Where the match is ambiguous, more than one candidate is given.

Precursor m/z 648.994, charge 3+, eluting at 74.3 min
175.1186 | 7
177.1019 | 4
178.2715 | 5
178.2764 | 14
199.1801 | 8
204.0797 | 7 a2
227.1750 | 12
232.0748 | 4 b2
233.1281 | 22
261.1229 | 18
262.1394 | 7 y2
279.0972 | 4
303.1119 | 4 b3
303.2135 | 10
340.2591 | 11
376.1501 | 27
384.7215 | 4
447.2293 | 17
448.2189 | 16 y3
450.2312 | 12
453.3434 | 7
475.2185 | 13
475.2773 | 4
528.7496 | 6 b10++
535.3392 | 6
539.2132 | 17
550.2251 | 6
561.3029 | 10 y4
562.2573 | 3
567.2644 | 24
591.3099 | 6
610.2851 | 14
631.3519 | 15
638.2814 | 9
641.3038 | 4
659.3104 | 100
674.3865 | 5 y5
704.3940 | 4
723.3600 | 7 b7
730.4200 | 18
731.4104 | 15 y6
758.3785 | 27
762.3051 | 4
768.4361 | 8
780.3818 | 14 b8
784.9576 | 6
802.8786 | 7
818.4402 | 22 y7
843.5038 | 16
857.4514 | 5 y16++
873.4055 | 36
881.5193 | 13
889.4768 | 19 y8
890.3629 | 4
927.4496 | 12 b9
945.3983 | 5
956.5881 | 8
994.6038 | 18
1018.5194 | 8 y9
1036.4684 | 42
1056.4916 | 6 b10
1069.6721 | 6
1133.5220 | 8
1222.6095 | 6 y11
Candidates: {"C[Carbamidomethyl]AALHGLGFEASGLIWDK": 0.99}
PTMs: carbamidomethylation on C1; Elemental formula: C88H133N23O25S; Calculated monoisotopic mass: 1943.9564 Da; Bonds covered: 12 of 17; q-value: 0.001; Protein match: Cell division control protein 7 (CDC7, P06243); Position in protein: 344-361; Protein's organism: Saccharomyces cerevisiae; Residues whose order the peaks leave open: C1-A2, L4-L7, D17-K18

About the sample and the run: The sample was prepared from Saccharomyces cerevisiae. Sample conditions: run type: fraction series; material: purified MCM2-7 double hexamer-Sld3/Sld7 protein complex; treatment: BS3 crosslinking; dose: 5 mM BS3; extract: tryptic peptides, size exclusion enriched crosslinked peptides; fraction: SEC fraction 9. The peptides result from digestion with trypsin. The instrument used was Orbitrap Fusion Lumos.